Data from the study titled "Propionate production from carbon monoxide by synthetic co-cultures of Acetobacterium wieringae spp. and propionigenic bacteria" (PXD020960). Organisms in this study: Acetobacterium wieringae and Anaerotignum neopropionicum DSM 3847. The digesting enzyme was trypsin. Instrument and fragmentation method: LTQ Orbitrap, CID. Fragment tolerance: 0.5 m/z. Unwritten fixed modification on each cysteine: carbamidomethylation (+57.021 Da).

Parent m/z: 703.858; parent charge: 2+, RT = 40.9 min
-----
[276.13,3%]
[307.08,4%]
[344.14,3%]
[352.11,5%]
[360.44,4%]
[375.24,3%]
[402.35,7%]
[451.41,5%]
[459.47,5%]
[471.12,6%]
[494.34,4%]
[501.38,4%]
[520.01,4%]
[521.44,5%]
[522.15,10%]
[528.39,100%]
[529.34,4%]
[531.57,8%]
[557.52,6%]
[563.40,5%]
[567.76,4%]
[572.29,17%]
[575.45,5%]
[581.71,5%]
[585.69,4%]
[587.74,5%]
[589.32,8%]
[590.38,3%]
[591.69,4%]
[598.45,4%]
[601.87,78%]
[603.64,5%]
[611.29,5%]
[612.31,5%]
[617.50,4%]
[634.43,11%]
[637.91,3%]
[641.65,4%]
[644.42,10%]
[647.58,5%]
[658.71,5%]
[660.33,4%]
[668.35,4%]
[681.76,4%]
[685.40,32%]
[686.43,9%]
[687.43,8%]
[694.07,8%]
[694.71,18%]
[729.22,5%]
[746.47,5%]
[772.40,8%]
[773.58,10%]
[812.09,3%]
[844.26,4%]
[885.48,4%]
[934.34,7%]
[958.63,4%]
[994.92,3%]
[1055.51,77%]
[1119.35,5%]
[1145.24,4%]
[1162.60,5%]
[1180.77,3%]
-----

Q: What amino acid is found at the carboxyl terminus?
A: Arginine, written R.

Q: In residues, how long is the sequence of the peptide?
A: Peptide length = 12 residues.

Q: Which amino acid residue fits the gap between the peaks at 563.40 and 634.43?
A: The peaks are 71.03 apart, matching alanine (A) with residue mass 71.04.

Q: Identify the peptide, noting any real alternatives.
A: {"GFFPNAELENLR": "99%"}

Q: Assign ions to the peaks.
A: y3 402.35 | y9 2+ 528.39 | y4 531.57 | b5 563.40 | y10 2+ 601.87 | b6 634.43 | y5 644.42 | prec-H2O 2+ 694.71 | b7-NH3 746.47 | y6 773.58 | y8 958.63 | y9 1055.51

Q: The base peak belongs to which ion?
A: That's y9 2+ at m/z 528.39, in other words the last 9 residues (PNAELENLR), charge 2+.

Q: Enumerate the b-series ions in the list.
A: b5 and b6.

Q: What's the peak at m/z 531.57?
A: The peak at m/z 531.57 belongs to y4, i.e. the last 4 residues (ENLR), charge 1+.

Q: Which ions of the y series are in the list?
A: y3, y4, y5, y6, y8, y9 and y10.